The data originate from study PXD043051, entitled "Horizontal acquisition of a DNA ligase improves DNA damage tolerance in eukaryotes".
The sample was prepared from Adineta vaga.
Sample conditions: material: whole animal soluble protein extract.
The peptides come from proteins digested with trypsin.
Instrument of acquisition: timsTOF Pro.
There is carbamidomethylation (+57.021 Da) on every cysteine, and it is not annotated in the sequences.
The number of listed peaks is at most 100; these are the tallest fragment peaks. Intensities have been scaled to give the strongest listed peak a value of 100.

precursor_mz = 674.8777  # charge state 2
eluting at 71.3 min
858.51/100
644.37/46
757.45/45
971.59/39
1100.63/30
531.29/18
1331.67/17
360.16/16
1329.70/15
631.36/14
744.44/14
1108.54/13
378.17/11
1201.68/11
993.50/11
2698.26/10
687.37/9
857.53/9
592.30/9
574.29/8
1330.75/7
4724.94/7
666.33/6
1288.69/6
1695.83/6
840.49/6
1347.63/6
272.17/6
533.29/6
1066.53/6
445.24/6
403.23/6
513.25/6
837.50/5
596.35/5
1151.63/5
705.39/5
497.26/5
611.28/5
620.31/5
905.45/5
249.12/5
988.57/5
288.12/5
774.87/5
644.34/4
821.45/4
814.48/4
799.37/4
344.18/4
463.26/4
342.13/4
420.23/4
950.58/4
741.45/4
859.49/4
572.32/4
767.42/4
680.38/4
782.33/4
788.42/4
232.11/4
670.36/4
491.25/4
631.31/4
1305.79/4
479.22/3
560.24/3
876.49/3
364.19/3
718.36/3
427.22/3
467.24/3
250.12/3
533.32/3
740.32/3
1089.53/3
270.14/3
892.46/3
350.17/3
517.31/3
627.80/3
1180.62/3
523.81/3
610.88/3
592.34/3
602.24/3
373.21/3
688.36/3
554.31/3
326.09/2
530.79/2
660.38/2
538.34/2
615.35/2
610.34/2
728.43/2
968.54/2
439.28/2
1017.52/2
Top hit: FTEITLIQLDR - very strong
Mods: none
Chemical formula: C61H101N15O19
Monoisotopic mass: 1347.7398 Da
Precursor error: +0.8 ppm
Explained intensity: 49%
Cleavages seen: 8 of 10
Observed mass: 1347.741 Da
Assignments: y3 (403.23); y4 (531.29); y5 (644.37); y6 (757.45); y7 (858.51); y8 (971.59); y9 (1100.63); y10 (1201.68); b2 (249.12); b3 (378.17); b4 (491.25); b5 (592.30); b6 (705.39); y7-H2O (840.49); y10-H2O 2+ (592.34); b3-H2O (360.16); b5-H2O (574.29); b6-H2O (687.37); a3 (350.17); a4 (463.26)